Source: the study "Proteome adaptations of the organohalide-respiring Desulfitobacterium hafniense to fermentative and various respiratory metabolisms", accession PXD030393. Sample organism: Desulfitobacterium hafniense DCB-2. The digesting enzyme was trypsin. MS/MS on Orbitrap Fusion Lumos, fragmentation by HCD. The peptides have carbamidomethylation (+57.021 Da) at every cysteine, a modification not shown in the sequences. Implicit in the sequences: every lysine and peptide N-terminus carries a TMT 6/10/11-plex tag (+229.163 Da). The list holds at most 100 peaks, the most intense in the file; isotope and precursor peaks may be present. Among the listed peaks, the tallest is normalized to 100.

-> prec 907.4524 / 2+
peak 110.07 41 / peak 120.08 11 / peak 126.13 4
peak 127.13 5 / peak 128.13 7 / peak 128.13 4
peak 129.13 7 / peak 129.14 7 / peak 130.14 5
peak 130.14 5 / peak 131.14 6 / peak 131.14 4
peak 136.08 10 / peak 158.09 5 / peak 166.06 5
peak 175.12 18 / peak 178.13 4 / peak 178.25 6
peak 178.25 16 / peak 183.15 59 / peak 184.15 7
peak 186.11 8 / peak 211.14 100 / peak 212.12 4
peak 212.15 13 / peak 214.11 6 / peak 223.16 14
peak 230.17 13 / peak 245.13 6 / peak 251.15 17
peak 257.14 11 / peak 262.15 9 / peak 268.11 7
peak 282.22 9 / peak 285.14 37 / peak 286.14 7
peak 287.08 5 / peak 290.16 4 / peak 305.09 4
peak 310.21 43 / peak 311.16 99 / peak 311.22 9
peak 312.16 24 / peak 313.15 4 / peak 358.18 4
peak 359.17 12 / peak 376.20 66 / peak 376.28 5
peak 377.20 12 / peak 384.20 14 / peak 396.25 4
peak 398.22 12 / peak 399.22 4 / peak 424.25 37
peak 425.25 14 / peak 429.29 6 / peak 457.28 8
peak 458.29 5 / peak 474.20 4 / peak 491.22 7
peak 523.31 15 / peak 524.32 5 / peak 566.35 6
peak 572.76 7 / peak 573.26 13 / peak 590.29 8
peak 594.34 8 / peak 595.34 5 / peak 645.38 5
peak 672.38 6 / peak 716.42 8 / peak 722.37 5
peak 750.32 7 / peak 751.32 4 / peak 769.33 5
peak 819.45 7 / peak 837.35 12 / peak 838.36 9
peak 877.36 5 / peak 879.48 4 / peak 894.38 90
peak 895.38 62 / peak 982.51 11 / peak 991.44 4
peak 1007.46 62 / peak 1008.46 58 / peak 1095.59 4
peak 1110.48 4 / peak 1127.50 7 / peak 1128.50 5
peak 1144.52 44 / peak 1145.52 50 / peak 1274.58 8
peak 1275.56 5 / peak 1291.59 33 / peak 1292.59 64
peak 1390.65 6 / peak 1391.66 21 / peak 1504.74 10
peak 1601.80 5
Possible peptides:
- P[Oxidation]PVLHMGSCVDNSR, probability 35%
- PP[Oxidation]VLHMGSCVDNSR, probability 35%
- PPVLHM[Oxidation]GSCVDNSR, probability 20%
The doubt is over which residue is modified.
Precursor neutral mass: 1812.890 Da
Labelled peaks for the leading candidate:
m/z 110.07: imm H
m/z 126.13: reporter
m/z 127.13: reporter
m/z 128.13: reporter
m/z 128.13: reporter
m/z 129.13: reporter
m/z 129.14: reporter
m/z 130.14: reporter
m/z 130.14: reporter
m/z 131.14: reporter
m/z 131.14: reporter
m/z 158.09: y1-NH3
m/z 175.12: y1
m/z 230.17: intact tag
m/z 245.13: y2-NH3
m/z 262.15: y2
m/z 287.08: internal GSC-H2O
m/z 305.09: internal GSC
m/z 310.21: internal PVL
m/z 311.22: internal PVL isotope
m/z 358.18: y3-H2O
m/z 359.17: y3-NH3
m/z 376.20: y3
m/z 377.20: y3 isotope
m/z 474.20: y4-NH3
m/z 491.22: y4
m/z 573.26: y5-NH3
m/z 590.29: y5
m/z 750.32: y6
m/z 751.32: y6 isotope
m/z 837.35: y7
m/z 838.36: y7 isotope
m/z 877.36: y8-NH3
m/z 894.38: y8
m/z 895.38: y8 isotope
m/z 1275.56: y11